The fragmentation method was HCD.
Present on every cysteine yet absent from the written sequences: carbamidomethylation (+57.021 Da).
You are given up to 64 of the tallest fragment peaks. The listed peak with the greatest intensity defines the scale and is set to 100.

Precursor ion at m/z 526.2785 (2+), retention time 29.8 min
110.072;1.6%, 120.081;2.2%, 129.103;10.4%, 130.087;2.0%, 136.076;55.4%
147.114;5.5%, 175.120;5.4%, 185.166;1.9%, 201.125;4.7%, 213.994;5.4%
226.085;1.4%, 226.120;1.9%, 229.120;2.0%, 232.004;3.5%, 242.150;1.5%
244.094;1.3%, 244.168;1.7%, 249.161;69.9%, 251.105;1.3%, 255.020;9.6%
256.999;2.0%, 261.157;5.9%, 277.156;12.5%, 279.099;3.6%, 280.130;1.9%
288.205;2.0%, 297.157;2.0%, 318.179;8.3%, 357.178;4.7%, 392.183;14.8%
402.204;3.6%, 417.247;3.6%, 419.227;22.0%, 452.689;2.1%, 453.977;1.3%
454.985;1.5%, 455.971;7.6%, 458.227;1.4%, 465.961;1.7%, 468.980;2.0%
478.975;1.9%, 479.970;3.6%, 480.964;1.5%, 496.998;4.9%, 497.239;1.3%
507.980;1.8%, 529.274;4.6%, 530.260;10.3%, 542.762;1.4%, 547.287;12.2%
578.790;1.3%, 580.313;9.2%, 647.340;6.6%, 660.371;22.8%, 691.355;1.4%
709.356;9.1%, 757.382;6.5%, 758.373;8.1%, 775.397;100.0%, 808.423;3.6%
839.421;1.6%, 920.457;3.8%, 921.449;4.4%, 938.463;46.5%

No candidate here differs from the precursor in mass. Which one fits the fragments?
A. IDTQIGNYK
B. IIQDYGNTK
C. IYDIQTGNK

Candidate C, IYDIQTGNK. Number of matched b and y ions: 4 for A, 3 for B and 10 for C.

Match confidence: very high, 99%
Fragment assignments:
129.103,y1-18
130.087,y1-17
136.076,immonium Y
147.114,y1
201.125,int DI-28
229.120,int DI
242.150,int IQ
249.161,a2
251.105,int YD-28
261.157,y2
277.156,b2
279.099,int YD
318.179,y3
357.178,int DIQ
392.183,b3
402.204,y4-17
419.227,y4
458.227,int DIQT
529.274,y5-18
530.260,y5-17
547.287,y5
660.371,y6
757.382,y7-18
758.373,y7-17
775.397,y7
920.457,y8-18
938.463,y8